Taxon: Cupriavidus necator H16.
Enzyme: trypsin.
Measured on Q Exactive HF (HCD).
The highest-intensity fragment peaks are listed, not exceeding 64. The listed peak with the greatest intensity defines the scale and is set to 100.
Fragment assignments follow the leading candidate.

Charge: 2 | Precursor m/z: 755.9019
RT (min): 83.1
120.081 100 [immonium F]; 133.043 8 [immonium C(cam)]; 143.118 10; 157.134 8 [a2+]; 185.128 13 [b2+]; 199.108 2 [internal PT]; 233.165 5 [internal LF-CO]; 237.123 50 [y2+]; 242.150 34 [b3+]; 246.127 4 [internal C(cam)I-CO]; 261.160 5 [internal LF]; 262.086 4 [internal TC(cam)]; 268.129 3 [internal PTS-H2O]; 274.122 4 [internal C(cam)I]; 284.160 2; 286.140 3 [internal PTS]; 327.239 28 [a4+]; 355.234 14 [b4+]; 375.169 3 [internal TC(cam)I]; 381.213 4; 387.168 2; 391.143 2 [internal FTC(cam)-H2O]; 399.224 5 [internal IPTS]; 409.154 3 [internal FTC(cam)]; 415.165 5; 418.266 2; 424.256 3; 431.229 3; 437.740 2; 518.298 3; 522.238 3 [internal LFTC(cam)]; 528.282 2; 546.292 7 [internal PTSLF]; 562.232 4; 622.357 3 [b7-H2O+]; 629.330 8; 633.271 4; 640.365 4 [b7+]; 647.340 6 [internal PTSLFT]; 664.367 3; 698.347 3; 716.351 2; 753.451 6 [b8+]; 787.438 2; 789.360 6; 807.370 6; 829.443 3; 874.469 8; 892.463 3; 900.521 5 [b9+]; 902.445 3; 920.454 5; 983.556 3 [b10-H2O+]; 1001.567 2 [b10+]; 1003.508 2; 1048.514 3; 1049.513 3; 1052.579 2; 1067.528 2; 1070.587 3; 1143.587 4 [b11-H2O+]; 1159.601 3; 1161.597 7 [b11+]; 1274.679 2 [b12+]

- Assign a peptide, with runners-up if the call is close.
  ALGIPTSLFTC(cam)IFA - secure, 99%